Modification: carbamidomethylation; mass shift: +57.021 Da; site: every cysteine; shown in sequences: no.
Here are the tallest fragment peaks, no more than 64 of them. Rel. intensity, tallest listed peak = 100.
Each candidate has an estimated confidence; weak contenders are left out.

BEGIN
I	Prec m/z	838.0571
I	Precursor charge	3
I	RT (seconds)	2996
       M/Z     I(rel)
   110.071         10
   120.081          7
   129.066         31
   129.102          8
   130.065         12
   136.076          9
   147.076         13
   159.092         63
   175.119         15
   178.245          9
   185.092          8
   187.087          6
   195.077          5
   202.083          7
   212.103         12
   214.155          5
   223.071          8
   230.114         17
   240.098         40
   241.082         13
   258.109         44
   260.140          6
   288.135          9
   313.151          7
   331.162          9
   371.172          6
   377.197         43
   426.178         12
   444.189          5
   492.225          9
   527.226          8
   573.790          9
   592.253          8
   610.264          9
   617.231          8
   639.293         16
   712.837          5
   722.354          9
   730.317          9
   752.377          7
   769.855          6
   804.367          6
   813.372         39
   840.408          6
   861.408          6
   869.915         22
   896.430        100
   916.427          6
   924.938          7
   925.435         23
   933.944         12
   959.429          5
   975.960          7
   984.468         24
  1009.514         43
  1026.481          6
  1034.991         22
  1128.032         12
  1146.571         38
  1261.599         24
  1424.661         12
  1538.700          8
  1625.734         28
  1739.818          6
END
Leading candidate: EQWTTQISNYDHLGSIFDAMR
Certainty: 99%
Other contenders: none
Mods: none
Molecular formula: C110H162N30O36S
Precursor mass error: +0.2 ppm
Bonds covered: 17 of 20
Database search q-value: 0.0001
Order not shown by the fragments: E1-Q2, G14-S15, A19-M20
Peak assignments: 175.119 y1 | 377.197 y3 | 492.225 y4 | 639.293 y5 | 752.377 y6 | 896.430 y8 | 1009.514 y9 | 1146.571 y10 | 573.790 y10++ | 1261.599 y11 | 1424.661 y12 | 712.837 y12++ | 1538.700 y13 | 769.855 y13++ | 1625.734 y14 | 813.372 y14++ | 869.915 y15++ | 933.944 y16++ | 984.468 y17++ | 1034.991 y18++ | 1128.032 y19++ | 258.109 b2 | 444.189 b3 | 804.367 y14-H2O++ | 861.408 y15-NH3++ | 924.938 y16-H2O++ | 925.435 y16-NH3++ | 975.960 y17-NH3++ | 1026.481 y18-NH3++ | 240.098 b2-H2O | 241.082 b2-NH3 | 426.178 b3-H2O | 527.226 b4-H2O | 230.114 a2 | 202.083 internal SN | 260.140 internal WT-CO | 288.135 internal WT | 313.151 internal TTQ-H2O | 331.162 internal TTQ | 110.071 imm(H) | 120.081 imm(F) | 136.076 imm(Y) | 159.092 imm(W)

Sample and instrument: The biological source of the sample is Prevotella intermedia ATCC 25611 = DSM 20706. Recorded for this sample: strain: ATCC 25611. Digestion enzyme: trypsin. The mass spectrometer was Orbitrap Fusion Lumos.